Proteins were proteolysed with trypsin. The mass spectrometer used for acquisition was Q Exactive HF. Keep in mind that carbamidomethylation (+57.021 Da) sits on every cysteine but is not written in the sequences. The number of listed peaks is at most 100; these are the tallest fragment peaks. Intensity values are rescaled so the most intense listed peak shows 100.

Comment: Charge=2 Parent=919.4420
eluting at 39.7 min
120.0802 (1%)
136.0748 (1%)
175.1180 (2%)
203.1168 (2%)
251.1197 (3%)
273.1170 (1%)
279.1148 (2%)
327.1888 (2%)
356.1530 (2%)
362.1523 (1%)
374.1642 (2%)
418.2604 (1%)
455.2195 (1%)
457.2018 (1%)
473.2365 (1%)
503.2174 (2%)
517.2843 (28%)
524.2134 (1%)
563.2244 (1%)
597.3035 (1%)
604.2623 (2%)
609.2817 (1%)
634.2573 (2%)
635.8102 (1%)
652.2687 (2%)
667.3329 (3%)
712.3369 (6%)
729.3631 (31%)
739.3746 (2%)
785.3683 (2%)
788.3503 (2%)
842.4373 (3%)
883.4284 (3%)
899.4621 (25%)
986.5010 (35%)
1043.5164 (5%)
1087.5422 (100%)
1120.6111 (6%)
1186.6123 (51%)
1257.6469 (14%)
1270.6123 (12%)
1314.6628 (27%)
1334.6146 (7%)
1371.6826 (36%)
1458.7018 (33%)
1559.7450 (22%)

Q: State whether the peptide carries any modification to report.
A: Modifications to report: none.

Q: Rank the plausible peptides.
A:
* FMTSGGAVTSGLPDGWVR (99%)

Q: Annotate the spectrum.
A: y10 = 1087.5422, y11 = 1186.6123, y14 = 1371.6826, y9 = 986.5010, y15 = 1458.7018, y6 = 729.3631, y4 = 517.2843, y13 = 1314.6628, y8 = 899.4621, y16 = 1559.7450, y12 = 1257.6469, y6-NH3 = 712.3369, y7 = 842.4373, a2 = 251.1197, b2 = 279.1148, b7-H2O = 634.2573, y1 = 175.1180, b7 = 652.2687, imm(F) = 120.0802, b6-H2O = 563.2244, int. SGGA = 273.1170, b5 = 524.2134, b3-H2O = 362.1523